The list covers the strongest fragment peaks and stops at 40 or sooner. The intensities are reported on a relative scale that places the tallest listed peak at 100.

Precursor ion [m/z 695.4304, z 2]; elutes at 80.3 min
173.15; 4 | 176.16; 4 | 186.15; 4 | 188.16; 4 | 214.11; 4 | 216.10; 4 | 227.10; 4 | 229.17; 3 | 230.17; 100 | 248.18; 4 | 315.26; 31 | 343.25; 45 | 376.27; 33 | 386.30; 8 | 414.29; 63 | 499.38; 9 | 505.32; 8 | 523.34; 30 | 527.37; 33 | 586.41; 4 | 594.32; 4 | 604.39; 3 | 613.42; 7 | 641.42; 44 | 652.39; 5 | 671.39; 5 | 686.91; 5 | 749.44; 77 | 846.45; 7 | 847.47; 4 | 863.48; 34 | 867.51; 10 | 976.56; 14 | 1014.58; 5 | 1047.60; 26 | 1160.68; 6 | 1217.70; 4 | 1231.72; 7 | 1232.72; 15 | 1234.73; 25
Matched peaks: 376.27 (y1); 523.34 (y2); 652.39 (y3); 749.44 (y4); 863.48 (y5); 976.56 (y6); 1047.60 (y7); 343.25 (b1); 414.29 (b2); 527.37 (b3); 641.42 (b4); 867.51 (b6); 1014.58 (b7); 846.45 (y5-NH3); 315.26 (a1); 386.30 (a2); 499.38 (a3); 613.42 (a4); 686.91 (parent-NH3^2); 227.10 (int(PE)); 230.17 (intact tag)
Leading candidate: (tmt)-IAINPEFK(tmt) (99%)
Mass error: +2.1 ppm
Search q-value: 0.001
Order not shown by the fragments: none

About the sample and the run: Species of origin: Drosophila melanogaster. Experimental condition: run type: fraction series; strain: w1118; material: thorax (skeletal muscle), male; mixed conditions: age 1 week and 8 weeks; fraction: 3. Digestion: trypsin. Instrument and fragmentation method: Orbitrap Fusion, HCD.